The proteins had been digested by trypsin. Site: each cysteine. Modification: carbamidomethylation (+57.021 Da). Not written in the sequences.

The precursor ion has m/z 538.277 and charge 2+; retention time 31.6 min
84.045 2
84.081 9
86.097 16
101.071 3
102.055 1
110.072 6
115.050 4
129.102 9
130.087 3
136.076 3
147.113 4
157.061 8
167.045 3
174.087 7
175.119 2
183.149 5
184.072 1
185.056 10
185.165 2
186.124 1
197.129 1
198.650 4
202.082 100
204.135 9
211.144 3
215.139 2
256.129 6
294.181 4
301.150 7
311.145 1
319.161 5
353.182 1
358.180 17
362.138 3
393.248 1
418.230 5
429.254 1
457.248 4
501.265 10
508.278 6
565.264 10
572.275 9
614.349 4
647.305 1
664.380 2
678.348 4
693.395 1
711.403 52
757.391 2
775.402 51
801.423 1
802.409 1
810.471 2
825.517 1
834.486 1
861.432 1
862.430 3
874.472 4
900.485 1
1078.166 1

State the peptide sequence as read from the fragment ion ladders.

Precursor m/z 538.277 at 2+ works out to 1074.539 Da neutral mass.

The y series is read from the C-terminus and starts from water plus a proton (19.018):
y1 147.113: +128.095 = K
y2 204.135: +57.022 = G
y3 319.161: +115.026 = D
y4 418.230: +99.069 = V
y5 565.264: +147.034 = M(+15.99)
y6 678.348: +113.084 = L/I
y7 775.402: +97.054 = P
y8 874.472: +99.070 = V
Step from the last y ion to MH+: 201.07 = a gap that may be N + S (this step gives no order)

Series: b; read from: N-terminus; start: a proton (1.007):
b2 202.082: +201.075 = a gap that may be N + S (this step gives no order)
b3 301.150: +99.068 = V
b(n) 757.391: +456.241 = a gap, not read here
MH+ - H2O - last b ion: 300.15 = a gap, not read here

Partial sequence: (201.075 Da)VPLM[+15.9949]VDGK. L stands for leucine or isoleucine, which have the same mass.

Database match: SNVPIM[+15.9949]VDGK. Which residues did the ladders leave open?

201.075: SN, 201.075 by calculation
Its calculated mass is 1074.538 Da, and the precursor gives 1074.539.

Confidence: 99%
Interpreted peaks: 84.081 [immonium K-NH3] | 86.097 [immonium L/I] | 129.102 [y1-H2O] | 130.087 [y1-NH3] | 147.113 [y1] | 174.087 [a2] | 183.149 [internal PI-CO] | 184.072 [b2-H2O] | 185.056 [b2-NH3] | 186.124 [y2-H2O] | 197.129 [internal VP] | 202.082 [b2] | 204.135 [y2] | 211.144 [internal PI] | 301.150 [b3] | 319.161 [y3] | 358.180 [internal PIM[+15.9949]] | 362.138 [internal M[+15.9949]VD] | 418.230 [y4] | 457.248 [internal VPIM[+15.9949]] | 501.265 [y5-CH4SO] | 565.264 [y5] | 572.275 [internal PIM[+15.9949]VD] | 614.349 [y6-CH4SO] | 678.348 [y6] | 693.395 [b7-CH4SO] | 711.403 [y7-CH4SO] | 757.391 [b7] | 775.402 [y7] | 810.471 [y8-CH4SO] | 874.472 [y8]